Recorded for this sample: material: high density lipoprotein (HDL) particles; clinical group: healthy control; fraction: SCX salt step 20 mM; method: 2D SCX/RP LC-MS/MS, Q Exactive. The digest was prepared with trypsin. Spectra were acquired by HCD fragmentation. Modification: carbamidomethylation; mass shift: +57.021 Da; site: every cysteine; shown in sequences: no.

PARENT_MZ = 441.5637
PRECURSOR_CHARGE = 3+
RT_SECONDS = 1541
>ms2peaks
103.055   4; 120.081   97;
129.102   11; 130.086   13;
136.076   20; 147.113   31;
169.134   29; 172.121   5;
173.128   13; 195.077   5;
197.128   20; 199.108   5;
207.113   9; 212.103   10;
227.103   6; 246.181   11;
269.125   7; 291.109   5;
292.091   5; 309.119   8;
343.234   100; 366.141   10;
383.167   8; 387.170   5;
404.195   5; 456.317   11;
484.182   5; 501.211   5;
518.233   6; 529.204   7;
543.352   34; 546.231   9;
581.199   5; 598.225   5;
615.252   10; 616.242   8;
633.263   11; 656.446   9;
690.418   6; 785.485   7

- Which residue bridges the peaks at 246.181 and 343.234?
  A difference of 97.053 is observed; it matches proline (P), residue mass 97.053.

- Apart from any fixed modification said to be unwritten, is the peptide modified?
  None to report.

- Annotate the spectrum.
  147.113 y1 | 246.181 y2 | 343.234 y3 | 172.121 y3^2 | 456.317 y4 | 543.352 y5 | 690.418 y6 | 212.103 b2 | 383.167 b4 | 546.231 b5 | 633.263 b6 | 129.102 y1-18 | 130.086 y1-17 | 195.077 b2-17 | 309.119 b3-17 | 366.141 b4-17 | 529.204 b5-17 | 615.252 b6-18 | 616.242 b6-17 | 518.233 a5 | 169.134 int PV-28 | 197.128 int PV | 269.125 int PNG | 120.081 immonium F | 136.076 immonium Y

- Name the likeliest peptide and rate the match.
  NPNGYSFSIPVK, 99%

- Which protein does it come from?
  Apolipoprotein B-100 (APOB, P04114), residues 3713 to 3724.

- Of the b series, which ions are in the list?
  b2, b4, b5 and b6.